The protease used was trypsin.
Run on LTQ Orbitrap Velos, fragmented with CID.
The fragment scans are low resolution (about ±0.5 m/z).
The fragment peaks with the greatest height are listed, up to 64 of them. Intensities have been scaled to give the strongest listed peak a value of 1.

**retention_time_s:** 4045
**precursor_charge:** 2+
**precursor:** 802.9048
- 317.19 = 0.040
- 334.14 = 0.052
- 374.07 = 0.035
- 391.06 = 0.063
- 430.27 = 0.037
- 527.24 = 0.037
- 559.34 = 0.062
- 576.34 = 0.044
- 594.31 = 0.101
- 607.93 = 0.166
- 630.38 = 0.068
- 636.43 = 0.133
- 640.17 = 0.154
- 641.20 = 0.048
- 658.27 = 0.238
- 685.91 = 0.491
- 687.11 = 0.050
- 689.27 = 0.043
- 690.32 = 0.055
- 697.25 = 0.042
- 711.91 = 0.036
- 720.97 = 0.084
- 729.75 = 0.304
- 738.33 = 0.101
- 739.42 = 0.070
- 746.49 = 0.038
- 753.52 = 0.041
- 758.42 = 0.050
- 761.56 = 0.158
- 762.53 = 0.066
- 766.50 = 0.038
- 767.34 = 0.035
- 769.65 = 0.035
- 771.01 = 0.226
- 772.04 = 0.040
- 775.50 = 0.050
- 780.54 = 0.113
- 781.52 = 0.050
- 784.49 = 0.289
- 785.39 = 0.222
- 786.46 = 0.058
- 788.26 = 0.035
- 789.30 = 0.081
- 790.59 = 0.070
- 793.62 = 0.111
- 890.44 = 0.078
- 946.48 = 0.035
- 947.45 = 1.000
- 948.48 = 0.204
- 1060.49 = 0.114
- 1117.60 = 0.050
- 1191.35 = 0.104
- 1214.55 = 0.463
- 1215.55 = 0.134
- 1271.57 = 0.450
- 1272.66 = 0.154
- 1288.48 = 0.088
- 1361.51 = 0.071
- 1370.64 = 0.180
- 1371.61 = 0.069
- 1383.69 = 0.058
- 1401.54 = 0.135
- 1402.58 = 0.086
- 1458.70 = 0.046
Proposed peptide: SM[Oxidation]VGPGIGEAMELLGK [99%]
Molecular formula: C68H117N17O23S2 | Monoisotopic mass: 1603.7950 Da | Error: +0.1 ppm | Matched intensity: 64% | Cleavages seen: 12 of 15 | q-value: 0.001 | Measured neutral mass: 1603.795 Da | Order not fixed by the main ion series: S1-M2, E9-A10, M11-E12
Identified fragments: 317.19 -> y3+ | 334.14 -> b3+ | 374.07 -> b4-NH3+ | 391.06 -> b4+ | 430.27 -> y4+ | 527.24 -> b6-H2O+ | 607.93 -> y12++ | 630.38 -> a7+ | 636.43 -> y13++ | 640.17 -> b7-H2O+ | 658.27 -> b7+ | 685.91 -> y14++ | 690.32 -> y6+ | 697.25 -> b8-H2O+ | 793.62 -> p-H2O++ | 890.44 -> y8+ | 947.45 -> y9+ | 948.48 -> y9+ iso1 | 1060.49 -> y10+ | 1117.60 -> y11+ | 1214.55 -> y12+ | 1215.55 -> y12+ iso1 | 1271.57 -> y13+ | 1272.66 -> y13+ iso1 | 1288.48 -> b13+ | 1370.64 -> y14+ | 1371.61 -> y14+ iso1 | 1383.69 -> b14-H2O+ | 1401.54 -> b14+ | 1402.58 -> b14+ iso1 | 1458.70 -> b15+